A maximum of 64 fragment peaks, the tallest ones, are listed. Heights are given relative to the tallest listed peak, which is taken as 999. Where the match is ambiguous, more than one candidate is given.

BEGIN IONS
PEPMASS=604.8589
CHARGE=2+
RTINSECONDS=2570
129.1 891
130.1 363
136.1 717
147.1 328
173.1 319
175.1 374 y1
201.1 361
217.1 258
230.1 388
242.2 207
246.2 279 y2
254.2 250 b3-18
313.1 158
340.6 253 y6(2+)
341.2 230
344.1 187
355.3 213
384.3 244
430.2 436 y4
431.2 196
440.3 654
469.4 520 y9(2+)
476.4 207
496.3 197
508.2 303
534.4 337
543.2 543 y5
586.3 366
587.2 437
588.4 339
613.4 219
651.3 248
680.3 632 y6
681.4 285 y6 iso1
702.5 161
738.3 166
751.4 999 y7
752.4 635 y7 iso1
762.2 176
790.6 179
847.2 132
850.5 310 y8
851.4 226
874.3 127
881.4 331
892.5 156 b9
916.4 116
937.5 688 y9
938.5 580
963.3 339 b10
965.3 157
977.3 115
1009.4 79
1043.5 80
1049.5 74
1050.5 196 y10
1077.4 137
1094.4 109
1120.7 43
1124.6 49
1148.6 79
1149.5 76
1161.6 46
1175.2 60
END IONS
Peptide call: GTISVAHLLAAR
Reliability: 99%
Precursor mass error: -0.4 ppm
Matched intensity: 37%
Bond coverage: 10 of 11
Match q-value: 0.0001
Order not shown by the fragments: G1-T2

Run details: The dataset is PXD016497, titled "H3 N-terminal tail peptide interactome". Organism(s): Xenopus laevis. Recorded for this sample: material: egg extract; extract: biotinylated H3.3 N-terminal tail peptide pull-down, streptavidin beads. The enzyme used for digestion was trypsin. Acquired on Orbitrap Fusion with HCD. Fragment m/z values are accurate only to about 0.5.